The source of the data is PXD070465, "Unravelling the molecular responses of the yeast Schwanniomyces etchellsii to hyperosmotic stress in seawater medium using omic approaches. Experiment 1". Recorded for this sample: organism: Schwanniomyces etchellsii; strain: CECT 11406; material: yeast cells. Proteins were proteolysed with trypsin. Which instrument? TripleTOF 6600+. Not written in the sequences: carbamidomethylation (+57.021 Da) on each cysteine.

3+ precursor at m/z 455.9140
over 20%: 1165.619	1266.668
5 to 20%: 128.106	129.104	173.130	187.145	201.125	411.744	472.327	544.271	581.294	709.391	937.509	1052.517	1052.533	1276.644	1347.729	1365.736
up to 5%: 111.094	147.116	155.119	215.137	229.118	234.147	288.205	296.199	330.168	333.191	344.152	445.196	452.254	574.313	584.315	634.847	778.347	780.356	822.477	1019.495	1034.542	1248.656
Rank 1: VTLDDIKEFASK - 99%
Chemical formula: C61H100N14O21
Cleavages seen: 10 of 11
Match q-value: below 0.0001
Neutral mass: 1364.720 Da
Annotation:
129.104: y1-H2O
147.116: y1
173.130: a2
201.125: b2
229.118: int(LD)
234.147: y2
296.199: b3-H2O
330.168: int(TLD)
411.744: y7²⁺
445.196: int(TLDD)
452.254: y4
544.271: b5
574.313: y10-H2O²⁺
581.294: y5
709.391: y6
822.477: y7
937.509: y8
1052.533: y9
1165.619: y10
1248.656: y11-H2O
1266.668: y11
1365.736: precursor